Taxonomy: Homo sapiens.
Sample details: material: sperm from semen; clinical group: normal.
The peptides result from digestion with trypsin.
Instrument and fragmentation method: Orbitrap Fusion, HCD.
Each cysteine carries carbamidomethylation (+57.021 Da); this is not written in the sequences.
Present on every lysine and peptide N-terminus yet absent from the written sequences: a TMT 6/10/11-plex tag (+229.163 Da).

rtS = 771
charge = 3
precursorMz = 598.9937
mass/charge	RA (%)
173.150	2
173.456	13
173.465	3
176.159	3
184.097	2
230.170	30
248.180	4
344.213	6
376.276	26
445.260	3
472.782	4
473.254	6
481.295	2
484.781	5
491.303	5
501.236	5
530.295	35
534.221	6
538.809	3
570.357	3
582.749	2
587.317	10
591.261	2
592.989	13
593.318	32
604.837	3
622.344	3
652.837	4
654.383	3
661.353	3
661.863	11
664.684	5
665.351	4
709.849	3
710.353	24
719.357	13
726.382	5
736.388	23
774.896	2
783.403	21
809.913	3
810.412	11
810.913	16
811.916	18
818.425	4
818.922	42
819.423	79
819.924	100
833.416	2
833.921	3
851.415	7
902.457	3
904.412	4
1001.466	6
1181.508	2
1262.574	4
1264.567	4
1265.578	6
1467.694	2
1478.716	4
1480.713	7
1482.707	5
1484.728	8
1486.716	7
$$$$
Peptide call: NENKDNMDK, probability 99%
Modifications: only the fixed ones
Chemical formula: C66[13C]12H130N17[15N]3O25S
Stretches of unproven order: none
Annotated peaks: 230.17 [whole tag], 344.21 [b_1], 376.28 [y_1], 445.26 [a_2], 472.78 [b_4++], 473.25 [b_2], 491.30 [y_2], 530.30 [b_5++], 587.32 [b_6++], 592.99 [precursor-H2O+++], 593.32 [precursor-NH3+++], 604.84 [y_6++], 622.34 [y_3], 652.84 [b_7++], 661.86 [y_7++], 710.35 [b_8++], 719.36 [y_4-NH3], 726.38 [y_8++], 736.39 [y_4], 851.42 [y_5]